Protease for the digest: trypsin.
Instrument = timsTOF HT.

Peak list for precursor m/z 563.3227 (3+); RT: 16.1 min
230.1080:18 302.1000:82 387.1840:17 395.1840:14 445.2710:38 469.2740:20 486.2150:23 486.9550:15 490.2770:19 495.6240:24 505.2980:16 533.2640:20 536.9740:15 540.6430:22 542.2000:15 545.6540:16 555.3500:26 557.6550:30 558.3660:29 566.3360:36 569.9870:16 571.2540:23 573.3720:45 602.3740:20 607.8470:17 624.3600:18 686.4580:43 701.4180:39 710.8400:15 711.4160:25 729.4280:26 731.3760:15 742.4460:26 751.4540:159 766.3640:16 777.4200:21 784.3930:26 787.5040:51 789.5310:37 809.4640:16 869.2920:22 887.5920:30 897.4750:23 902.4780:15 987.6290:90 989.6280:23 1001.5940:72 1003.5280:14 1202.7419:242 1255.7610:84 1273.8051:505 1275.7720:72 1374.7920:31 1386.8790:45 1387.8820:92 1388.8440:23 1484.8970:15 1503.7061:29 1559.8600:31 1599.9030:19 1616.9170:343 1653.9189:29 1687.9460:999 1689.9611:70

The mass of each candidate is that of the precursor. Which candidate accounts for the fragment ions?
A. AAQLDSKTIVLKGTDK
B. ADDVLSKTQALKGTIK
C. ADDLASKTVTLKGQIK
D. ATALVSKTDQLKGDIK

C
Number of matched b and y ions: 1 for A, 4 for B, 13 for C and 1 for D.

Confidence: 99%
Ion assignments: 302.1000 b3, 445.2710 y4, 486.2150 b5, 557.6550 parent-NH3+++, 558.3660 y10++, 573.3720 y5, 686.4580 y6, 742.4460 y14-H2O++, 751.4540 y14++, 784.3930 b8-H2O, 787.5040 y7, 987.6290 y9, 1202.7419 y11, 1255.7610 y12-H2O, 1273.8051 y12, 1386.8790 y13, 1484.8970 y14-NH3, 1599.9030 y15-NH3, 1616.9170 y15